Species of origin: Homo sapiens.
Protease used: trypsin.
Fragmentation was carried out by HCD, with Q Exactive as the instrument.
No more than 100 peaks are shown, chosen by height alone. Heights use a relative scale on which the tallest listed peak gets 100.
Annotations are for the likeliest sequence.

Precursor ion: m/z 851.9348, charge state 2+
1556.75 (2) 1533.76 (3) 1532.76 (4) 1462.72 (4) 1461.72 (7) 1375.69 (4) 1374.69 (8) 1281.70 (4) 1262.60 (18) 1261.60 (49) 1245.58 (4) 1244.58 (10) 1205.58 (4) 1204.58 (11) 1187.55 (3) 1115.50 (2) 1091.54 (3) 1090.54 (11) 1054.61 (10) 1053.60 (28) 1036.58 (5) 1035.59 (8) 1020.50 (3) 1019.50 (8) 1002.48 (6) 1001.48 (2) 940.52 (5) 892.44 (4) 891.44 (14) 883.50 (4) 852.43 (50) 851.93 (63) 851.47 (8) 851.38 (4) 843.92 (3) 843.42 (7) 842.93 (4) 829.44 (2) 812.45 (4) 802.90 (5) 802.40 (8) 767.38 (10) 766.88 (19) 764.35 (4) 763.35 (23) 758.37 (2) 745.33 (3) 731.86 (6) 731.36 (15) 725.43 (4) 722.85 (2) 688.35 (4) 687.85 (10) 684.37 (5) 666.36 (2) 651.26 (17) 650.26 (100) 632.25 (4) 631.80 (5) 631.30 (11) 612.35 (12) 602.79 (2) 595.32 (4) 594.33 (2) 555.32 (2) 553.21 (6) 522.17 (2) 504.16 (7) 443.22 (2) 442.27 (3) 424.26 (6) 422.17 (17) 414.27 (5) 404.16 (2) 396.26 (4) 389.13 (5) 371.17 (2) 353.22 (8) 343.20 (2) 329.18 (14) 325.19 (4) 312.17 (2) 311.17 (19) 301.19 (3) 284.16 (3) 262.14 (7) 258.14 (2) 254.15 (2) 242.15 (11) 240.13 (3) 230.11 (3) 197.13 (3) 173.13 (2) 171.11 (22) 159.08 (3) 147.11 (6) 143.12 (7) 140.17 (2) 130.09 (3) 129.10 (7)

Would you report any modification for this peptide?
Yes, specifically carbamidomethylation on C14.

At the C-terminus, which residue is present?
The residue is lysine (K).

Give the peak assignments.
650.26 (y(5)), 851.93 (parent++), 852.43 (parent++ isotope), 1261.60 (y(11)), 1053.60 (b(11)), 763.35 (y(6)), 171.11 (b(2)), 766.88 (y(14)++), 311.17 (b(4)-H2O), 1262.60 (y(11) isotope), 422.17 (y(3)), 651.26 (y(5) isotope), 731.36 (y(13)++), 329.18 (b(4)), 891.44 (y(7)), 1090.54 (y(9)), 631.30 (y(11)++), 1204.58 (y(10)), 242.15 (b(3)), 767.38 (y(14)++ isotope), 1054.61 (b(11) isotope), 687.85 (y(12)++), 1244.58 (y(11)-NH3), 1374.69 (y(12)), 802.40 (y(15)++), 1035.59 (b(11)-H2O), 1019.50 (y(8)), 129.10 (y(1)-H2O), 843.42 (parent-NH3++), 143.12 (a(2)), 1461.72 (y(13)), 504.16 (PMC(cam)D internal), 262.14 (y(2)), 424.26 (b(5)-H2O), 147.11 (y(1)), 553.21 (y(4)), 731.86 (y(13)++ isotope), 1002.48 (y(8)-NH3), 414.27 (a(5)), 802.90 (y(15)++ isotope), 1036.58 (b(11)-NH3), 389.13 (PMC(cam) internal), 940.52 (b(10)), 684.37 (b(8)), 631.80 (y(11)++ isotope), 1281.70 (b(13)), 632.25 (y(5)-H2O), 764.35 (y(6) isotope), 688.35 (y(12)++ isotope), 1205.58 (y(10) isotope), 1532.76 (y(14)), 842.93 (parent-H2O++), 595.32 (b(7)-H2O), 1375.69 (y(12) isotope), 892.44 (y(7) isotope), 1462.72 (y(13) isotope), 1245.58 (y(11)-NH3 isotope), 1091.54 (y(9) isotope), 230.11 (AAS internal), 301.19 (a(4)), 745.33 (y(6)-H2O), 1187.55 (y(10)-NH3), 1533.76 (y(14) isotope), 130.09 (y(1)-NH3), 843.92 (parent-NH3++ isotope), 240.13 (SIG-H2O internal), 1020.50 (y(8) isotope), 159.08 (AS internal), 442.27 (b(5)), 758.37 (y(14)-NH3++), 722.85 (y(13)-NH3++), 1001.48 (y(8)-H2O), 343.20 (AASI internal), 371.17 (GNAQ internal), 404.16 (y(3)-H2O), 258.14 (SIG internal), 602.79 (y(10)++), 666.36 (b(8)-H2O), 312.17 (b(4)-H2O isotope), 1556.75 (b(15))

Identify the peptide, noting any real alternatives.
VAASIGNAQKLPMC(cam)DK
Confidence: 0.99

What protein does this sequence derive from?
PDZ and LIM domain protein 1 (PDLIM1, O00151), residues 247 to 262.

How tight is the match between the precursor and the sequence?
The error is +0.5 ppm, given a calculated m/z of 851.9344.

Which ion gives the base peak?
The peak at m/z 650.26 comes from y(5), that is, the last 5 residues (PMCDK), charge 1+.